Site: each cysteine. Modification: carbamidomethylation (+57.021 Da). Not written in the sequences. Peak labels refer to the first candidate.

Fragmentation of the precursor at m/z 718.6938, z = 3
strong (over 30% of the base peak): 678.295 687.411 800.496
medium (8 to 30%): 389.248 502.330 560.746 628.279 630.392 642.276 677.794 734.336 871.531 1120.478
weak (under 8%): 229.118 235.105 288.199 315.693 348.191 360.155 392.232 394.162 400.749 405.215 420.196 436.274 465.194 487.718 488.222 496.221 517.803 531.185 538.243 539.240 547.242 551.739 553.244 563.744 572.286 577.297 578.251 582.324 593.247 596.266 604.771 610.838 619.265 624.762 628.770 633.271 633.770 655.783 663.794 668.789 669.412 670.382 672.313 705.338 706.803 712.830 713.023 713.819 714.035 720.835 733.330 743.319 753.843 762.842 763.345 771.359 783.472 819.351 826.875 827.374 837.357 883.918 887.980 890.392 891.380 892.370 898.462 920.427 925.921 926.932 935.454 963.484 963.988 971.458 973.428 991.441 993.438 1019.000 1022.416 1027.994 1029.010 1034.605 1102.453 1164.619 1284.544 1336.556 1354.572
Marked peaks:
| m/z | ion |
|---|---|
| 288.20 | y2 +LR |
| 389.25 | y3 +T |
| 502.33 | y4 +L |
| 630.39 | y5 +Q |
| 687.41 | y6 +G |
| 800.50 | y7 +L |
| 400.75 | y7²⁺ |
| 871.53 | y8 +A |
| 436.27 | y8²⁺ |
| 1034.61 | y9 +Y |
| 517.80 | y9²⁺ |
| 582.32 | y10²⁺ +E |
| 963.48 | y17²⁺ |
| 1027.99 | y18²⁺ +E |
| 229.12 | b2 +VE |
| 360.16 | b3 +M |
| 819.35 | b7 |
| 890.39 | b8 +A |
| 991.44 | b9 +T |
| 496.22 | b9²⁺ |
| 1120.48 | b10 +E |
| 560.75 | b10²⁺ |
| 642.28 | b11²⁺ +Y |
| 1354.57 | b12 +A |
| 677.79 | b12²⁺ |
| 734.34 | b13²⁺ +L |
| 762.84 | b14²⁺ +G |
| 826.88 | b15²⁺ +Q |
| 669.41 | y6-H2O |
| 670.38 | y6-NH3 |
| 783.47 | y7-NH3 |
| 1019.00 | y18-H2O²⁺ |
| 973.43 | b9-H2O |
| 487.72 | b9-NH3²⁺ |
| 1102.45 | b10-H2O |
| 551.74 | b10-H2O²⁺ |
| 633.27 | b11-H2O²⁺ |
| 633.77 | b11-NH3²⁺ |
| 1336.56 | b12-H2O |
| 668.79 | b12-H2O²⁺ |
| 753.84 | b14-H2O²⁺ |
| 713.02 | precursor-NH3³⁺ |
| 235.11 | int(YA) |
| 348.19 | int(YAL) |
| 394.16 | int(TEY) |
| 405.22 | int(YALG) |
| 465.19 | int(ATEY) |
| 488.22 | b9-NH3²⁺ M+1 |
| 678.30 | b12²⁺ M+1 |
| 827.37 | b15²⁺ M+1 |
| 963.99 | y17²⁺ M+1 |
Assignment: VEMSKEDATEYALGQLTLR (99%)
PTMs: none
Mass error: -3.6 ppm
Backbone bonds with an ion: 14 of 18
Protein match: Capsid maturation protease (12, Q9B0A9)
Location: 99-117
Neutral mass: 2153.060 Da
Residues whose order the peaks leave open: S4-D7, L18-R19

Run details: Organism: Mycobacterium phage Bxb1. The sample: material: purified phage particles; extract: SDS lysate, S-trap tryptic digest. Proteolytic enzyme: trypsin. Which instrument? timsTOF Pro 2.